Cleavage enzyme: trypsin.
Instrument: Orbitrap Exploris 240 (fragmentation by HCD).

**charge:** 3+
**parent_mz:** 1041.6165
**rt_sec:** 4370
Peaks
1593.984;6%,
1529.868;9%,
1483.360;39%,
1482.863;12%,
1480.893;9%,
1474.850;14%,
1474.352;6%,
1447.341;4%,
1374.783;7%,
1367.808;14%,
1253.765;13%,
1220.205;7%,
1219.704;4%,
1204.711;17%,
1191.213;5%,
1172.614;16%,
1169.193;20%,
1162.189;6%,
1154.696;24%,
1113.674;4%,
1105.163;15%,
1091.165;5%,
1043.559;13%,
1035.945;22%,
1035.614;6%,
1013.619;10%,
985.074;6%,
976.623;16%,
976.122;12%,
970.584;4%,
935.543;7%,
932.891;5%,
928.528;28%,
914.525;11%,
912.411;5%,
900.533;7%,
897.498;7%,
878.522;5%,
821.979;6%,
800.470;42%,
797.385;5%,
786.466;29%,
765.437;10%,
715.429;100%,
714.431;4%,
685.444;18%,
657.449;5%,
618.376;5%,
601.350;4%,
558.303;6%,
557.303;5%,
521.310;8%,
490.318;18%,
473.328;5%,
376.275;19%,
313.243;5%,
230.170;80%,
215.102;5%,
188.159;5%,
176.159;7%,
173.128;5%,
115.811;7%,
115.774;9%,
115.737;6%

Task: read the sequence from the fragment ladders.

Given a precursor m/z of 1041.6165 and a charge of 3+, the neutral mass equals 3121.828 Da.

The y series is read from the C-terminus and starts from water plus a proton (19.018):
y1 376.275: +357.257 = K(+229.16)
y2 490.318: +114.043 = N
y3 618.376: +128.058 = Q
y4 715.429: +97.053 = P
y5 786.466: +71.037 = A
y6 914.525: +128.059 = Q
y7 1043.559: +129.034 = E
y8 1172.614: +129.055 = E
y9 1529.868: +357.254 = K(+229.16)
Last y ion to MH+: 1592.97 = a stretch that the mass alone does not identify

b fragments, read from the N-terminus, starting with one proton (1.007):
b2 215.102: +214.095 = tentatively D + V, order unknown
b4 685.444: +470.342 = tentatively K(+229.16) + L/I, order unknown
b5 800.470: +115.026 = D
b6 928.528: +128.058 = Q
b8 1154.696: +226.168 = perhaps L/I + L/I
b9 1253.765: +99.069 = V
b10 1367.808: +114.043 = N
b11 1480.893: +113.085 = L/I
b12 1593.984: +113.091 = L/I

Sequence with mass gaps: [214.095][470.342]DQ[226.168]VNLLK[TMT6plex]EEQAPQNK[TMT6plex]. L = Leu or Ile.

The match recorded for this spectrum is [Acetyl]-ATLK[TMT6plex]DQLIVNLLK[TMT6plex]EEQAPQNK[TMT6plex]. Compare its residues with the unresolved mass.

[Acetyl]-AT accounts for the 214.095 gap (calc. 214.095).
LK[TMT6plex] accounts for the 470.342 gap (calc. 470.342).
LI accounts for the 226.168 gap (calc. 226.168).
The whole peptide comes to 3121.832 Da, against 3121.828 measured.

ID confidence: 0.99
Annotation:
- 215.102: b(2)
- 230.170: intact tag
- 376.275: y(1)
- 490.318: y(2)
- 521.310: b(7)++
- 601.350: y(3)-NH3
- 618.376: y(3)
- 657.449: a(4)
- 685.444: b(4)
- 714.431: internal-LK[TMT6plex]DQ
- 715.429: y(4)
- 765.437: y(9)++
- 786.466: y(5)
- 800.470: b(5)
- 821.979: y(10)++
- 878.522: y(11)++
- 897.498: y(6)-NH3
- 900.533: a(6)
- 914.525: y(6)
- 928.528: b(6)
- 935.543: y(12)++
- 976.122: b(13)++
- 976.623: b(13)++ iso1
- 985.074: y(13)++
- 1035.614: precursor-H2O+++
- 1035.945: precursor-NH3+++
- 1043.559: y(7)
- 1105.163: b(15)++
- 1154.696: b(8)
- 1162.189: y(16)++
- 1169.193: b(16)++
- 1172.614: y(8)
- 1204.711: b(17)++
- 1219.704: y(17)++
- 1220.205: y(17)++ iso1
- 1253.765: b(9)
- 1367.808: b(10)
- 1480.893: b(11)
- 1529.868: y(9)
- 1593.984: b(12)